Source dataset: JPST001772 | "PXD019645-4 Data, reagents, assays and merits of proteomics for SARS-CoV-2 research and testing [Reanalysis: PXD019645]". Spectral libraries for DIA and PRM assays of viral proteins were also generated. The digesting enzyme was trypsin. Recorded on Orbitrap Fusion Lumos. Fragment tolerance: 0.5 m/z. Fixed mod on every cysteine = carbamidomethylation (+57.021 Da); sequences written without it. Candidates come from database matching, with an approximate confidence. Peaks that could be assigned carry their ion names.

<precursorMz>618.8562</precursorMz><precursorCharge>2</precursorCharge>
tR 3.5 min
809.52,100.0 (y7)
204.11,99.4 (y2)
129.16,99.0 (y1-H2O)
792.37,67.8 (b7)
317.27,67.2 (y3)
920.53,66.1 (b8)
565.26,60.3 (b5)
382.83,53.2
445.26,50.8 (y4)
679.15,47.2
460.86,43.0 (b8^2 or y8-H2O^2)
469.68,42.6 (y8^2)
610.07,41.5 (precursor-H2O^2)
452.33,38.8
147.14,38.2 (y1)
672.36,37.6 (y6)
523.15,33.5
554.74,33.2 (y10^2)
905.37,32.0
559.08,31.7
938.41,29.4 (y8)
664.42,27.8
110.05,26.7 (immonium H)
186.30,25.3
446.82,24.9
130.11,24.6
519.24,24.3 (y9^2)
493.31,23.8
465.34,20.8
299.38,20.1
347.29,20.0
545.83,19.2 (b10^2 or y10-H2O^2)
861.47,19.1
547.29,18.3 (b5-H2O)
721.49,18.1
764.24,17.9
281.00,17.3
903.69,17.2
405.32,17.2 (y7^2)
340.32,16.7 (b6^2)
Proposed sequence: KAVEHNIQIGK
Chance of being right: 0.99
Other candidates: n/a
Modified residues: none | Elemental formula: C54H93N17O16 | Precursor mass error: -0.6 ppm | Explained intensity: 66% | Bonds covered: 10 of 10 | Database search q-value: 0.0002 | Stretches of unproven order: none